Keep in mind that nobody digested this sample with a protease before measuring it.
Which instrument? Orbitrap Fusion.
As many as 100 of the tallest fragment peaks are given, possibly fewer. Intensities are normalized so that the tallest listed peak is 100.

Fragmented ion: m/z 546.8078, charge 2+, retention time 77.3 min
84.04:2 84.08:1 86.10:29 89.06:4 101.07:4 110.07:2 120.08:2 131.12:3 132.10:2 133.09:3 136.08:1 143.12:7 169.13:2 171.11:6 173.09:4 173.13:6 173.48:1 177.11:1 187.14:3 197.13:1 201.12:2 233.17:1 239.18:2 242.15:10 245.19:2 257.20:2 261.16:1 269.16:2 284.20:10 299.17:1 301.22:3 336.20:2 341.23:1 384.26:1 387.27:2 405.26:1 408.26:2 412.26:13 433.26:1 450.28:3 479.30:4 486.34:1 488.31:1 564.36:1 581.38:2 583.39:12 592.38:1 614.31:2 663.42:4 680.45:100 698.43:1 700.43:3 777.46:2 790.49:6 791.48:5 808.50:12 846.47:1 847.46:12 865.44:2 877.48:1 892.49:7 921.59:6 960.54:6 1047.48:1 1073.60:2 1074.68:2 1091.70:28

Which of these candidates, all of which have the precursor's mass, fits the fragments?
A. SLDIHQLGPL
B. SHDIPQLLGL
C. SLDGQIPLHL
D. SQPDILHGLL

Option C, SLDGQIPLHL. b and y ions matched: 4 for A, 1 for B, 8 for C and 2 for D.

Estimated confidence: 99%
Annotated peaks:
Imm-Q-17	84.04
Imm-L/I	86.10
Imm-Q	101.07
Imm-H	110.07
y1	132.10
a2	173.13
b2	201.12
y2	269.16
y4	479.30
y5	592.38
b6	614.31
y7	777.46
y8	892.49
Likely co-fragmented peptide: GLLQPPVRIV [z=2] - b2 171.11, b3 284.20, y3 387.27, b4 412.26, y4 486.34, y5 583.39, y6 680.45, y7 808.50, y8 921.59